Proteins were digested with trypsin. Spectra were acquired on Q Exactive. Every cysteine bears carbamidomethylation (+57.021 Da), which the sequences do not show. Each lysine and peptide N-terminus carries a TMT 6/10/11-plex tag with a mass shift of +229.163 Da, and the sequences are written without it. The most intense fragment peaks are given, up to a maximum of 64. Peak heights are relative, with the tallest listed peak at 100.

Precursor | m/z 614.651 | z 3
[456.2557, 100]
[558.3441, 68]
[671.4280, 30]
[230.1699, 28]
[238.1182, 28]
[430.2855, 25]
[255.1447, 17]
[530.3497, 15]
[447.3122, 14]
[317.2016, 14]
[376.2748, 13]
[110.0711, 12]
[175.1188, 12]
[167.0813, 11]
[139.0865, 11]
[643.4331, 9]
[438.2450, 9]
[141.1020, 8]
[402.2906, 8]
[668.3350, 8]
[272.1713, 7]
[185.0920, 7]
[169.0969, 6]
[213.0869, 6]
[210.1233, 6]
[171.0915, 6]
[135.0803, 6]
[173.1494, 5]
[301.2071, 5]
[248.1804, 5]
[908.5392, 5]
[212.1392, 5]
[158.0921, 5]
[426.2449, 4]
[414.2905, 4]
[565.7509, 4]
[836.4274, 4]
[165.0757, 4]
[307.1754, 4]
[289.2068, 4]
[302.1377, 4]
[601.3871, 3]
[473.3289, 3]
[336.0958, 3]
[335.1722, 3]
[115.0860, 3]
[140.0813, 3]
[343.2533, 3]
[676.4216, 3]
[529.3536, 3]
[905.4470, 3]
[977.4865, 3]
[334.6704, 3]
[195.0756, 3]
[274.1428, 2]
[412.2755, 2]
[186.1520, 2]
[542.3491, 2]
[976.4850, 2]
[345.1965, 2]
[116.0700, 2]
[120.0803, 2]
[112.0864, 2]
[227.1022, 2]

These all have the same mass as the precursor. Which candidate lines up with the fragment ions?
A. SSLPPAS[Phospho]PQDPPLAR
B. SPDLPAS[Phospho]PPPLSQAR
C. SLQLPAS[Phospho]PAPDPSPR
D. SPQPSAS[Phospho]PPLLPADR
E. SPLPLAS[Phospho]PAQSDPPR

Candidate C.

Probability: 99%
Explained peaks: 456.2557 -> y4, 558.3441 -> b3, 671.4280 -> b4, 230.1699 -> cleaved tag, 430.2855 -> b2, 255.1447 -> y2-NH3, 530.3497 -> a3, 317.2016 -> b1, 175.1188 -> y1, 167.0813 -> int(PS-H2O), 643.4331 -> a4, 438.2450 -> y4-H2O, 141.1020 -> int(PA-CO), 402.2906 -> a2, 668.3350 -> y6, 272.1713 -> y2, 185.0920 -> int(PS), 169.0969 -> int(PA), 213.0869 -> int(PD), 908.5392 -> b7-H3PO4, 158.0921 -> y1-NH3, 836.4274 -> y8, 289.2068 -> a1, 336.0958 -> int(PAS[Phospho]), 905.4470 -> y9-H3PO4, 977.4865 -> y10-H3PO4 M+1, 334.6704 -> y6^2, 412.2755 -> b2-H2O, 976.4850 -> y10-H3PO4, 112.0864 -> R-NH3 immonium